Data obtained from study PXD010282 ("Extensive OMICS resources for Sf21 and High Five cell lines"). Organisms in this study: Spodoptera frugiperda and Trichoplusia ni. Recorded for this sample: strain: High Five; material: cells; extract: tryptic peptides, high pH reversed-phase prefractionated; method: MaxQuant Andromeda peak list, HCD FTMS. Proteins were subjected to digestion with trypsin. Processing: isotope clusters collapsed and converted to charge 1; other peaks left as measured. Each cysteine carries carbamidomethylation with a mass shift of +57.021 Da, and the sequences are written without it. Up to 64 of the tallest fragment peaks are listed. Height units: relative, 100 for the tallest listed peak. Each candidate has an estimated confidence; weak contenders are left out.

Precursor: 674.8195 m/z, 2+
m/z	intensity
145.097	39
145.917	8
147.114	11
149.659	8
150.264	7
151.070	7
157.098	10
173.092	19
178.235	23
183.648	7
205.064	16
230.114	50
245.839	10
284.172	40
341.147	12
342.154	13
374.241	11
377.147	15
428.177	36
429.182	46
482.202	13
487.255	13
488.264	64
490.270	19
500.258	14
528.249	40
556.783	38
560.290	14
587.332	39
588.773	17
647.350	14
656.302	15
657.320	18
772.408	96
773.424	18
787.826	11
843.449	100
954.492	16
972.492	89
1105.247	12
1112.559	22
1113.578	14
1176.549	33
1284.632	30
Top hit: TAGM[Oxidation]EAGQVGFHK
Confidence: 99%
Modified residues: oxidation on M4
Formula: C57H89N17O19S
Monoisotopic mass: 1347.6241 Da
Share of listed intensity explained: 61%
Peak annotations: {"a2": 145.097, "y1": 147.114, "int. VG": 157.098, "b2": 173.092, "int. GM[Oxidation]": 205.064, "b3": 230.114, "y2": 284.172, "int. GFH": 342.154, "b4": 377.147, "y4": 488.264, "y11-CH4SO^2": 556.783, "y5": 587.332, "y11^2": 588.773, "y7": 772.408, "y8": 843.449, "y9-H2O": 954.492, "y9": 972.492, "y11": 1176.549}